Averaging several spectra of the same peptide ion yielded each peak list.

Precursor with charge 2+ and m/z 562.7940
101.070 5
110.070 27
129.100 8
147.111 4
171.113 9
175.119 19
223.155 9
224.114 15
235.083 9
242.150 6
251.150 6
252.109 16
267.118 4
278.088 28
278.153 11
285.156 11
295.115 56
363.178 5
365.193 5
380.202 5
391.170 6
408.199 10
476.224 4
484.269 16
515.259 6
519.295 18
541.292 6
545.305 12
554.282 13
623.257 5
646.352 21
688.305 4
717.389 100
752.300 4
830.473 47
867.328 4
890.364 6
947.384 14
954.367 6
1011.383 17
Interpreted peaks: 101.07 = immonium Q | 110.07 = immonium H | 175.12 = y1 | 223.16 = internal-HI-28 | 242.15 = internal-LQ | 251.15 = internal-HI | 267.12 = a2 | 278.09 = b2-17 | 295.12 = b2 | 380.20 = a3 | 391.17 = b3-17 | 408.20 = b3 | 484.27 = y8(2+) | 545.31 = y4 | 554.28 = parent-17(2+) | 646.35 = y5 | 717.39 = y6 | 830.47 = y7
Match: [Carbamyl]-NHIATLQER
Estimated confidence: secure, 99%
Mods: carbamylation on the N-terminus; Formula: C46H77N17O16; Calculated mass: 1123.5734 Da; Explained intensity: 68%; Species: Escherichia coli; Residues whose order the peaks leave open: L6-E8

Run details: Organism: Escherichia coli. Frag. method: HCD.